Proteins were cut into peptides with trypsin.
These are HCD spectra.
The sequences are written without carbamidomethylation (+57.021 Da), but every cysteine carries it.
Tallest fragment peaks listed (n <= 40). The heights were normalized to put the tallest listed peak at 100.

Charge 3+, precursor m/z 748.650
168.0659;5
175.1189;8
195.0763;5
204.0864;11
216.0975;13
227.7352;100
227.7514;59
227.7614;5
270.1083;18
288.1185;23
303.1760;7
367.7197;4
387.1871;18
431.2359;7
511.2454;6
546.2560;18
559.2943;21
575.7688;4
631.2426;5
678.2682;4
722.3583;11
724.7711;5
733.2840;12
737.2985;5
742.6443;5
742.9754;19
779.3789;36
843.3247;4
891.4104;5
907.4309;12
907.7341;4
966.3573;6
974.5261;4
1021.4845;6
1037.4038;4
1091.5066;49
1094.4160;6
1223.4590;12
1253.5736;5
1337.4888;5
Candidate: TNYDHYGDAGENQGYQQQR
Estimated probability: 0.99
Alternatives: nothing close
Chemical formula: C93H130N30O36
Theoretical neutral mass: 2242.9264 Da
Matched intensity: 38%
Bond coverage: 13 of 18
Precursor neutral mass: 2242.928 Da
Stretches of unproven order: T1-N2, Y3-H5, Y6-D8
Interpreted peaks:
y1 +R 175.1189
y2 +Q 303.1760
y3 +Q 431.2359
y4 +Q 559.2943
y5 +Y 722.3583
y6 +G 779.3789
y7 +Q 907.4309
y8 +N 1021.4845
y8(2+) 511.2454
y9(2+) +E 575.7688
b2 +TN 216.0975
b5 +YDH 631.2426
b8 +YGD 966.3573
b9 +A 1037.4038
b10 +G 1094.4160
b11 +E 1223.4590
b13(2+) +NQ 733.2840
b15(2+) +GY 843.3247
b13-NH3(2+) 724.7711
precursor-H2O(3+) 742.6443
precursor-NH3(3+) 742.9754